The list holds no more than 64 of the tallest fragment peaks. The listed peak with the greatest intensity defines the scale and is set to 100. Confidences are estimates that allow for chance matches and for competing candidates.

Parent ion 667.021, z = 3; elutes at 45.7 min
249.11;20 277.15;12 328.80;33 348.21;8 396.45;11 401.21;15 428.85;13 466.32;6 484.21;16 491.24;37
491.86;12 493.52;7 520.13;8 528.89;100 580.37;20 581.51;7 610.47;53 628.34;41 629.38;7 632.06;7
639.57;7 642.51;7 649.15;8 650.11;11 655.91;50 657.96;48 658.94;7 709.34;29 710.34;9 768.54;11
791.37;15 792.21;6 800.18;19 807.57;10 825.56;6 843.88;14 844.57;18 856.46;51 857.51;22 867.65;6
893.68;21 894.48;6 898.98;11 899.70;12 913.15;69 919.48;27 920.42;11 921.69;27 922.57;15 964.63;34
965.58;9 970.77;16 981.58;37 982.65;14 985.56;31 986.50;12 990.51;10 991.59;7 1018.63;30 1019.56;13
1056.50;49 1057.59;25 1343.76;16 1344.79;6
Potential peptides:
1. [Carbamidomethyl]-RVGGSNYQVPVEVRPER 70%
Neutral mass: 1998.041 Da
Explained peaks: 328.80 = y5^2, 396.45 = b7^2, 401.21 = y3, 491.24 = y8^2, 628.34 = b6, 629.38 = b6 M+1, 791.37 = b7, 792.21 = b7 M+1, 800.18 = b14^2, 843.88 = y15^2, 893.68 = y16^2, 913.15 = b16^2, 919.48 = b8, 920.42 = b8 M+1, 981.58 = y8, 982.65 = y8 M+1, 1018.63 = b9, 1019.56 = b9 M+1, 1343.76 = b12, 1344.79 = b12 M+1

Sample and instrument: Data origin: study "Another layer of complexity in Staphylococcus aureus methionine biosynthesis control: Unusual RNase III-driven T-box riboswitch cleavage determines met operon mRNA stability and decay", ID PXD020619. The sample was sourced from Staphylococcus aureus subsp. aureus str. Newman. Sample conditions: strain: Newman; material: cells; medium: chemically defined medium without methionine; treatment: methionine addition after methionine deprivation; dose: 10 mM methionine; time: 60 min after methionine addition; method: Orbitrap Elite, label-free. Proteolysis: trypsin. Fragmentation was done with CID. Fragment m/z values are accurate only to about 0.5.